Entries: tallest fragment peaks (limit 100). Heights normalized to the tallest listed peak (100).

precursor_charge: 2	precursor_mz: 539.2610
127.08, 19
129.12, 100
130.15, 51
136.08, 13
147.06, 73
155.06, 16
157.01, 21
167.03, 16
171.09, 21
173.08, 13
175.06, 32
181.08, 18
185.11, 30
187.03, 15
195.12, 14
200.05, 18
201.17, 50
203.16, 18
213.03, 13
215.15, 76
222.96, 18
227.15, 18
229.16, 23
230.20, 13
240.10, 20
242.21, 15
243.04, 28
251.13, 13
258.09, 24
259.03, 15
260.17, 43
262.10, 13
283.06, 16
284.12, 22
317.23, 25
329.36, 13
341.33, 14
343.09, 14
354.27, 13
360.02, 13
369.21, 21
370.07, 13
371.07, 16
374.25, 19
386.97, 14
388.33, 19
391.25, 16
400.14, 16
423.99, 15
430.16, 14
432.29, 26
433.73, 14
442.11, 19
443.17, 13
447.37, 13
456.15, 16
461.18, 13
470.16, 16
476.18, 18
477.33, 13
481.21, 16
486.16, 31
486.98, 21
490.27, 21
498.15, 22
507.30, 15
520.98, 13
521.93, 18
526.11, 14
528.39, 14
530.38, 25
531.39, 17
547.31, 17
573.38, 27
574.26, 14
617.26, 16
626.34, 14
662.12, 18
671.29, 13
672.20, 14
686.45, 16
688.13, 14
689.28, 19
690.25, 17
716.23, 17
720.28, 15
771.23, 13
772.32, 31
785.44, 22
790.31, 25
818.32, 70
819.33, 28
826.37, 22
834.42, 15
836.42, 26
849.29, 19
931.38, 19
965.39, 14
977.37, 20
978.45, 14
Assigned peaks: {"y1-H2O": 129.12, "y1": 147.06, "a2": 201.17, "b2": 229.16, "y2-H2O": 242.21, "y2": 260.17, "y4": 486.16, "p-H2O(2+)": 530.38, "y5": 573.38, "b6-H2O": 671.29, "b6": 689.28, "y6": 720.28, "b7": 818.32, "b7 13C": 819.33, "y7": 849.29, "b8": 931.38, "y8": 978.45}
Suggested sequence: VEEM[+15.9949]SPELK (firm)
Formula: C45H76N10O18S; Matched intensity: 28%; From protein: Ubiquitin carboxyl-terminal hydrolase 34 (Usp34, Q6ZQ93); Organism: Mus musculus; Precursor neutral mass: 1076.507 Da

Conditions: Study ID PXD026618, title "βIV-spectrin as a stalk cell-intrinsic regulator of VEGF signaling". Sample species: Mus musculus. Conditions of this sample: material: endothelial cells. Mass spectrometer used: Orbitrap Fusion Lumos. The fragment scans are low resolution (about ±0.5 m/z).